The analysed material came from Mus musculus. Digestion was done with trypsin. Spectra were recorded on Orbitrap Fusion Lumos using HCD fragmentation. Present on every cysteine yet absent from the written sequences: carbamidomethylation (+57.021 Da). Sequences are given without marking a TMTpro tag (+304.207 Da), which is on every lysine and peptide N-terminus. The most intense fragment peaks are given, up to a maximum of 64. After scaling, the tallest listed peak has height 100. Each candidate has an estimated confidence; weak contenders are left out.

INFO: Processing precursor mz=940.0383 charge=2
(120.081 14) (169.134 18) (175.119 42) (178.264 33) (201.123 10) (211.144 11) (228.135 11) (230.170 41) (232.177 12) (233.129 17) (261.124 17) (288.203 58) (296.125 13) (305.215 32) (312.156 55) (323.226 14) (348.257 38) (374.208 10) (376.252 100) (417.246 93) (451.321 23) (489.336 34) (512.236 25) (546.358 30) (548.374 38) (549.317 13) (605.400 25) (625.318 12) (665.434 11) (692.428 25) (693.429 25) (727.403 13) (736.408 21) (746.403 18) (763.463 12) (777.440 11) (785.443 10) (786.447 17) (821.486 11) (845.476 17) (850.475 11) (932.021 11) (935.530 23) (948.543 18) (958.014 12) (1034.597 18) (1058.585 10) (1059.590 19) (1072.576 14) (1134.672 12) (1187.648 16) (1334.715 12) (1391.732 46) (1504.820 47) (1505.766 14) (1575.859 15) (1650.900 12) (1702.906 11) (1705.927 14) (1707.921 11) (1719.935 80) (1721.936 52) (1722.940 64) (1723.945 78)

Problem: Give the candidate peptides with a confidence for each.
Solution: ALGFQNVVTIDELR
How sure: 0.99

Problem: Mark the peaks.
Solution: 120.081 -> imm(F) | 175.119 -> y1 | 288.203 -> y2 | 305.215 -> cleaved tag | 348.257 -> a1 | 376.252 -> b1 | 417.246 -> y3 | 489.336 -> b2 | 546.358 -> b3 | 665.434 -> a4 | 693.429 -> b4 | 746.403 -> y6 | 821.486 -> b5 | 845.476 -> y7 | 935.530 -> b6 | 1034.597 -> b7 | 1058.585 -> y9